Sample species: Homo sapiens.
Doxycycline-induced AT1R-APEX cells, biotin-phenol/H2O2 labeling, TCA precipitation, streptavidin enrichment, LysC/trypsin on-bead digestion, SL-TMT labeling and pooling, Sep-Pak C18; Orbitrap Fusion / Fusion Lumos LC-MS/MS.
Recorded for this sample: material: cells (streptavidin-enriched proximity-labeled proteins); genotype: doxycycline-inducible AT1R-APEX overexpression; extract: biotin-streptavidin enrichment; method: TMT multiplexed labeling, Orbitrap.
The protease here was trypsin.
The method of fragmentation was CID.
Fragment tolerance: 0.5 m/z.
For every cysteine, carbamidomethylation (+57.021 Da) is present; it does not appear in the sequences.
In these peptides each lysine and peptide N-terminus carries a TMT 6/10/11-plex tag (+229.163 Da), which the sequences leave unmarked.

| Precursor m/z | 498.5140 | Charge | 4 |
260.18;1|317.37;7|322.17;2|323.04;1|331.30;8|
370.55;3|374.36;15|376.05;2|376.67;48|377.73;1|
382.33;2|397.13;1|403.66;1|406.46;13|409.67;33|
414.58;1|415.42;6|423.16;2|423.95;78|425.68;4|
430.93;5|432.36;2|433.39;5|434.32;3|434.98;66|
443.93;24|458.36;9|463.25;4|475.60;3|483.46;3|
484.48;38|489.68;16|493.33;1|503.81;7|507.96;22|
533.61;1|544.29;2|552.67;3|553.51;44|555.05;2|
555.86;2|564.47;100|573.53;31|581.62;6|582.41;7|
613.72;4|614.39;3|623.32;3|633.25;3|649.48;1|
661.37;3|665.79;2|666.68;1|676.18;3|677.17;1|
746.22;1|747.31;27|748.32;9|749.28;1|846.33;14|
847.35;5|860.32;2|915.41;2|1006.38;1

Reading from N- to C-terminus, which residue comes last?
K, lysine.

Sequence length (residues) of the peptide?
Peptide length = 15 residues.

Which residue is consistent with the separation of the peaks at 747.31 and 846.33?
The gap equals 99.02 and corresponds to valine (V), which has a residue mass of 99.07.

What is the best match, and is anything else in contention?
MADEAVCVGPAPTSK 99%

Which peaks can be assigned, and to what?
331.30 y4 2+ | 374.36 b5 2+ | 423.95 b6 2+ | 432.36 b2 | 434.98 y7-H2O 2+ | 443.93 y7 2+ | 463.25 y2 | 484.48 y8-H2O 2+ | 503.81 b7 2+ | 553.51 b8 2+ | 564.47 y3 | 573.53 y9 2+ | 661.37 y4 | 676.18 b4 | 677.17 b4 M+1 | 747.31 b5 | 748.32 b5 M+1 | 846.33 b6 | 847.35 b6 M+1

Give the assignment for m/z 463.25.
The annotation at m/z 463.25 is y2, which stands for the last 2 residues (SK), charge 1+.

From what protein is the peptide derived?
Propionyl-CoA carboxylase alpha chain, mitochondrial (PCCA, P05165), residues 105 to 119.

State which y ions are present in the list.
y2, y3, y4, y7 and y9.

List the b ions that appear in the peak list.
b2, b4, b5, b6, b7 and b8.